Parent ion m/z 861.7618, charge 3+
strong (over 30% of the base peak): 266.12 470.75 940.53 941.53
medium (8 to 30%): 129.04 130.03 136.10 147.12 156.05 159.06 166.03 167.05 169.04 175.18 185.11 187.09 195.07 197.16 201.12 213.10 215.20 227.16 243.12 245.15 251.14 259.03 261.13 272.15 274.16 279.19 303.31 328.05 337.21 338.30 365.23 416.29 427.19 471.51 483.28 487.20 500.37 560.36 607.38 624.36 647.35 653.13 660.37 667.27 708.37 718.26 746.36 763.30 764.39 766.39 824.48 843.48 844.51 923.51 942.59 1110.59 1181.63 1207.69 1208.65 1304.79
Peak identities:
mz,ion
159.06,a2
175.18,y1
187.09,b2
274.16,y2
416.29,b5
470.75,y8^2
483.28,y4-NH3
500.37,y4
647.35,y5
653.13,y12^2
660.37,b7
746.36,y6
843.48,y7
844.51,y7 13C
923.51,y8-NH3
940.53,y8
941.53,y8 13C
1110.59,y10
1207.69,y11
1208.65,y11 13C
1304.79,y12
Peptide call: SVATGPM(ox)T(ph)PQAAAPPAVPPVFPEVR
Estimated confidence: confident, 98%
Modifications: oxidation on M7 and phosphorylation on T8
Elemental formula: C113H180N29O36PS
Precursor mass error: +1.2 ppm
Matched intensity: 45%
Bond coverage: 13 of 24
Precursor neutral mass: 2582.264 Da

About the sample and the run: Organism(s): Mus musculus. MS instrument: Orbitrap Fusion Lumos. Low-resolution MS/MS; allow 0.5 m/z on fragment masses.